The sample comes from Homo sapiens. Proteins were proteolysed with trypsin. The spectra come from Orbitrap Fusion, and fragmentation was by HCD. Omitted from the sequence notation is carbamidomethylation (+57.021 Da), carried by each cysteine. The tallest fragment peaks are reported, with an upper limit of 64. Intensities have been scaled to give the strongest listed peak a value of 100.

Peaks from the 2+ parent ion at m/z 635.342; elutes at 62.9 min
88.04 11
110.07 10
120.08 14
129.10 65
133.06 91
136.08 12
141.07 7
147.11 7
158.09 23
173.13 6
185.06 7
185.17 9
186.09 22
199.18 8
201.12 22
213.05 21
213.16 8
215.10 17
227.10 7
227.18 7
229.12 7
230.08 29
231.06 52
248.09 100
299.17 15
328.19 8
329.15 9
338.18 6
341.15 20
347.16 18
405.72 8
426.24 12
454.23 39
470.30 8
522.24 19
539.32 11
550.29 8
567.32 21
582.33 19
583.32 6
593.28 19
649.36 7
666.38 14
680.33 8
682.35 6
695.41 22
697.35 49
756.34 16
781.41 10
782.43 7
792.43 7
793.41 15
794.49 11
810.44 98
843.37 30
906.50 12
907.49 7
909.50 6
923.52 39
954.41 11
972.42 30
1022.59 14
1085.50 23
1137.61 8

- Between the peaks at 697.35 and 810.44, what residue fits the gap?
  The peaks are 113.09 apart, matching leucine or isoleucine (L/I) with residue mass 113.08.

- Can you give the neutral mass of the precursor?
  That works out to 1268.669 Da: (m/z − 1.00728) × 2.

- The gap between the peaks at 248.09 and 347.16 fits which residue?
  Between the peaks lies a gap of 99.07, matching valine (V), for which the residue mass is 99.07.

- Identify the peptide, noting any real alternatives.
  DLKPENILVDN
Reliability: 99%
Other candidates: n/a

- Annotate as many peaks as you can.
  y1 133.06 | y2 248.09 | y3 347.16 | b2 229.12 | b5 583.32 | b6 697.35 | b7 810.44 | b7^2 405.72 | b8 923.52 | b9 1022.59 | b10 1137.61 | y2-18 230.08 | y2-17 231.06 | y3-18 329.15 | b6-17 680.33 | b7-18 792.43 | b7-17 793.41 | b8-17 906.50 | a1 88.04 | a2 201.12 | int(LV-28) 185.17 | int(IL-28) 199.18 | int(LV) 213.16 | int(VD) 215.10 | int(PE) 227.10 | int(IL) 227.18 | int(LVD) 328.19 | int(PEN) 341.15 | int(PENI) 454.23 | int(PENIL) 567.32 | int(PENILV) 666.38